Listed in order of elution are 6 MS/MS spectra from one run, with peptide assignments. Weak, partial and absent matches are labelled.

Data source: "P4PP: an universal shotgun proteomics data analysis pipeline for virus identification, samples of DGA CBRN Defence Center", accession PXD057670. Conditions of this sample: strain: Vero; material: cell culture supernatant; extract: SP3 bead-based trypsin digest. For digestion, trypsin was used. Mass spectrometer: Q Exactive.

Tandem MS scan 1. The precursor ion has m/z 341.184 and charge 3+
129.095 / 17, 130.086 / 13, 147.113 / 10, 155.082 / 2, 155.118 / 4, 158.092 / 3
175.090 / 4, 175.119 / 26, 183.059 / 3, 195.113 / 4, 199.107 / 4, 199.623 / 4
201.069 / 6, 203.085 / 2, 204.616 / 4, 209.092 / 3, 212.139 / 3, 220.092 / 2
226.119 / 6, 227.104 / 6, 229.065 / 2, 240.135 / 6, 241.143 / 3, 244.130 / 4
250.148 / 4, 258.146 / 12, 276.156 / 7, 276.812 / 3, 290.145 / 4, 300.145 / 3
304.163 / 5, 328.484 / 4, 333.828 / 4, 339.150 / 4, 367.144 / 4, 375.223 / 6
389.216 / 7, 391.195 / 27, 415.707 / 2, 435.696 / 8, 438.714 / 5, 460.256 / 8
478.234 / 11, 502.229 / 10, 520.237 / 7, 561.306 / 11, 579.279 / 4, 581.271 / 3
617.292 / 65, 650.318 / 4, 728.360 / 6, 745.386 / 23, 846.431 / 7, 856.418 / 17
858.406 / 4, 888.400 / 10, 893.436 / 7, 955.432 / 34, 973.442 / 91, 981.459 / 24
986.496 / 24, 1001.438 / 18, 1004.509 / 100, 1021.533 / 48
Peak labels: 147.113 [y(1)], 276.156 [y(2)], 375.223 [y(3)], 478.234 [y(4)], 579.279 [y(5)], 290.145 [y(5)^2+], 650.318 [y(6)], 893.436 [y(8)], 244.130 [b(2)], 130.086 [y(1)-NH3], 258.146 [y(2)-H2O], 438.714 [y(8)-NH3^2+], 226.119 [b(2)-H2O], 227.104 [b(2)-NH3], 858.406 [b(8)-NH3], 1021.533 [prec]
Plausible peptides:
- KDKATCVEK (0.90)
PTMs: none
Share of listed intensity explained: 19%
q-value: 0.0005
Measured neutral mass: 1020.530 Da
Residues whose order the peaks leave open: none

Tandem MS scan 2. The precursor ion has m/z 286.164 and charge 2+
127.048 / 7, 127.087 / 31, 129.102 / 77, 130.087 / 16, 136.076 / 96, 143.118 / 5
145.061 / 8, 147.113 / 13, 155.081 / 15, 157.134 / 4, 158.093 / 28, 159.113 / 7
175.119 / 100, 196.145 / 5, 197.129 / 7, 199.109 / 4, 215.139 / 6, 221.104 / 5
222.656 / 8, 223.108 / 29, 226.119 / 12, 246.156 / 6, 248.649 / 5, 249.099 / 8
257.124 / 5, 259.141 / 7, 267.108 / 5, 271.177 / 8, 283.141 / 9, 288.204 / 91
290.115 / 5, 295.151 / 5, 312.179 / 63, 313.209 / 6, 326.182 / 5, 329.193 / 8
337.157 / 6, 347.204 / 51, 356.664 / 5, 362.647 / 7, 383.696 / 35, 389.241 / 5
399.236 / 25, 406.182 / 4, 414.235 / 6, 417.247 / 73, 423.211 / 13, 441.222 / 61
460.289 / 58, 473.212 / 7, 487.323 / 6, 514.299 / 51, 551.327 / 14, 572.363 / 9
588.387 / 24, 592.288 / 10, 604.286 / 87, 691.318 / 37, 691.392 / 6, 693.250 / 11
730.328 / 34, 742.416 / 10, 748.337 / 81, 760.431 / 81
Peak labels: 147.113 [y(1)], 417.247 [y(5)], 514.299 [y(6)], 155.081 [b(2)], 226.119 [b(3)], 283.141 [b(4)], 129.102 [y(1)-H2O], 130.087 [y(1)-NH3], 271.177 [y(3)-H2O], 127.087 [a(2)]
Plausible peptides:
- GPAGAAK (0.80)
Measured neutral mass: 570.313 Da

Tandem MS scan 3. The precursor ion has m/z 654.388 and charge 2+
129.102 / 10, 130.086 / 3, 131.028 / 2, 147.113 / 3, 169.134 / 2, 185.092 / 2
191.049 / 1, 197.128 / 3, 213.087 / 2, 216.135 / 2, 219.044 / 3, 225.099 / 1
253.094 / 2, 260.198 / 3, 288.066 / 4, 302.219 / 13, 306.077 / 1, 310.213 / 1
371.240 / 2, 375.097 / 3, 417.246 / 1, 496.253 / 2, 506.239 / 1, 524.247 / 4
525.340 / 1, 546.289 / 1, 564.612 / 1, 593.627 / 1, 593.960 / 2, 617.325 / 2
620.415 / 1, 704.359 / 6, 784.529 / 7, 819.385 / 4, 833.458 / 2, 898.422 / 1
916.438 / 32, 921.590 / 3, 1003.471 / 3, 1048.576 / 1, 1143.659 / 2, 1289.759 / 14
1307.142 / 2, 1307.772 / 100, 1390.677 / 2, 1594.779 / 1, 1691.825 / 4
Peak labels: 147.113 [y(1)], 260.198 [y(2)], 784.529 [y(7)], 921.590 [y(8)], 524.247 [b(5)], 833.458 [b(8)], 1048.576 [b(10)], 129.102 [y(1)-H2O], 130.086 [y(1)-NH3], 506.239 [b(5)-H2O], 1143.659 [b(11)-H2O], 496.253 [a(5)], 1307.772 [prec]
Plausible peptides:
- GTIDHPVLSKLK (0.90)
PTMs: none
Share of listed intensity explained: 53%
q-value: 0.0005
Measured neutral mass: 1306.761 Da
Residues whose order the peaks leave open: G1-D4, P6-L8, S9-K10

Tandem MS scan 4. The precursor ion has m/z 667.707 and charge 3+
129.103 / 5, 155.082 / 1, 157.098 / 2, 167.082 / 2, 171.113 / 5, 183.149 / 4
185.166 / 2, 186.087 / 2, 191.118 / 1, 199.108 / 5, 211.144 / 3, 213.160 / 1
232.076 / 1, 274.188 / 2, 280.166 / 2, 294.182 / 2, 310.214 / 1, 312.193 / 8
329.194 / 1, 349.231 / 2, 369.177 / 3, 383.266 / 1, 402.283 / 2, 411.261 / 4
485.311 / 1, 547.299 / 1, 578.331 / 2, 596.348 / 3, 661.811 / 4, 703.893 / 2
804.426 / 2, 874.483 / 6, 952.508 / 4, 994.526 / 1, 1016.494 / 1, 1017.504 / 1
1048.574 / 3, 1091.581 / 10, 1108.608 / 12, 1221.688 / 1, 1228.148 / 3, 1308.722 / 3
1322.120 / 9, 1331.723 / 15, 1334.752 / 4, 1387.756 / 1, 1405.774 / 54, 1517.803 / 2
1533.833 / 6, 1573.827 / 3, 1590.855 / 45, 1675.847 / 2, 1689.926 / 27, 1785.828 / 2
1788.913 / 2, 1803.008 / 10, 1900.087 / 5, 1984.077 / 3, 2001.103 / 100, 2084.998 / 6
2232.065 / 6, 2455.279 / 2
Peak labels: 329.194 [y(3)], 1108.608 [y(11)], 1221.688 [y(12)], 1308.722 [y(13)], 1405.774 [y(14)], 1533.833 [y(15)], 1590.855 [y(16)], 1689.926 [y(17)], 1803.008 [y(18)], 199.108 [b(2)], 312.193 [b(3)], 411.261 [b(4)], 994.526 [y(10)-NH3], 1091.581 [y(11)-NH3], 1387.756 [y(14)-H2O], 1573.827 [y(16)-NH3], 294.182 [b(3)-H2O], 578.331 [b(6)-H2O], 171.113 [a(2)], 383.266 [a(4)], 2001.103 [prec], 129.103 [internal-VG-CO], 155.082 [internal-PG], 157.098 [internal-VG], 183.149 [internal-PI-CO], 185.166 [internal-IV-CO], 186.087 [internal-GQ], 211.144 [internal-PI], 213.160 [internal-IV], 310.214 [internal-PIV]
Plausible peptides:
- TPIVGQPSIPGGPVRLCPGR (0.99)
PTMs: none
Share of listed intensity explained: 75%
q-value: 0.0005
Measured neutral mass: 2000.099 Da
Residues whose order the peaks leave open: T1-P2, P10-C17, P18-R20

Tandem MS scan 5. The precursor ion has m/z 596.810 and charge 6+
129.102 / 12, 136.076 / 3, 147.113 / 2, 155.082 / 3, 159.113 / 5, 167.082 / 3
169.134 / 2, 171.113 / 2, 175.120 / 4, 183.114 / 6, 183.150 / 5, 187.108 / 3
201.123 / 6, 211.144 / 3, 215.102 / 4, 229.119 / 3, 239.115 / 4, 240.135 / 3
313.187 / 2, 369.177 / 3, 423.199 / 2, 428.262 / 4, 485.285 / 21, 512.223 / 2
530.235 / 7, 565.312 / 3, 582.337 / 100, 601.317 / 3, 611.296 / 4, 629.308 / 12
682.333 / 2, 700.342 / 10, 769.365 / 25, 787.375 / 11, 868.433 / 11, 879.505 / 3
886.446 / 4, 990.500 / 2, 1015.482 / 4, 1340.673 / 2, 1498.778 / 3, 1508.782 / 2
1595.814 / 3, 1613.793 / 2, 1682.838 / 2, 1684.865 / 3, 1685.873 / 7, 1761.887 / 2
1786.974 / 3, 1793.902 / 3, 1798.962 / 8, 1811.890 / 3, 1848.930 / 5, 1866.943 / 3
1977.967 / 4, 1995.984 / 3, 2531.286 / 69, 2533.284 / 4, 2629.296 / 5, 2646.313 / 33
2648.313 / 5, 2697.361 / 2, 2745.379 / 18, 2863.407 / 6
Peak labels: 175.120 [y(1)], 428.262 [y(4)], 485.285 [y(5)], 582.337 [y(6)], 879.505 [y(9)], 239.115 [b(2)], 530.235 [b(5)], 629.308 [b(6)], 700.342 [b(7)], 787.375 [b(8)], 886.446 [b(9)], 1015.482 [b(10)], 565.312 [y(6)-NH3], 512.223 [b(5)-H2O], 611.296 [b(6)-H2O], 682.333 [b(7)-H2O], 769.365 [b(8)-H2O], 868.433 [b(9)-H2O], 2863.407 [b(29)-H2O], 155.082 [internal-PG], 159.113 [internal-SV-CO], 171.113 [internal-VA], 183.114 [internal-SI-H2O], 183.150 [internal-PI-CO], 187.108 [internal-SV], 201.123 [internal-SI], 211.144 [internal-PI], 229.119 [internal-VE]
Plausible peptides:
- HTFSGVASVESSSGEAFHVGKTPIVGQPSIPGGPVR (0.90)
PTMs: none
Share of listed intensity explained: 53%
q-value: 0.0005
Measured neutral mass: 3574.816 Da
Residues whose order the peaks leave open: H1-T2, F3-G5, S11-Q27, P28-I30, G33-V35

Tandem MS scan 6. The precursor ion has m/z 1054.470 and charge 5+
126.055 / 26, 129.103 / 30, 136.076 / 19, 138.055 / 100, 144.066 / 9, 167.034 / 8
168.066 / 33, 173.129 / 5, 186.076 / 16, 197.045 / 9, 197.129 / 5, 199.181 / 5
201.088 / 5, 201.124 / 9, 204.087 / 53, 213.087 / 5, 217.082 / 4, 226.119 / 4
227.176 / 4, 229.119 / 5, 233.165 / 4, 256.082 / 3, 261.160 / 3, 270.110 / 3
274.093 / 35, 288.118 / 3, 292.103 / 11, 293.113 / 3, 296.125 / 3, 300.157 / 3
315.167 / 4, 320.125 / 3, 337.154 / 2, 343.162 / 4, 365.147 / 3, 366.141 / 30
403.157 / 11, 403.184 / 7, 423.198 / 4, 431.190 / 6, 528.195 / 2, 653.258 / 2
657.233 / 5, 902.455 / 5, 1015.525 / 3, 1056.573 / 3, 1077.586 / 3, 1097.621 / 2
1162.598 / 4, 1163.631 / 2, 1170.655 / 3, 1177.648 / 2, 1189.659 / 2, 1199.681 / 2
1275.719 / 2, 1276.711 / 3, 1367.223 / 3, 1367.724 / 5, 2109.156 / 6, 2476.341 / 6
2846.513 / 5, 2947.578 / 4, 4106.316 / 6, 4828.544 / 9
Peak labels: none made
Plausible peptides: unknown
Measured neutral mass: 5267.314 Da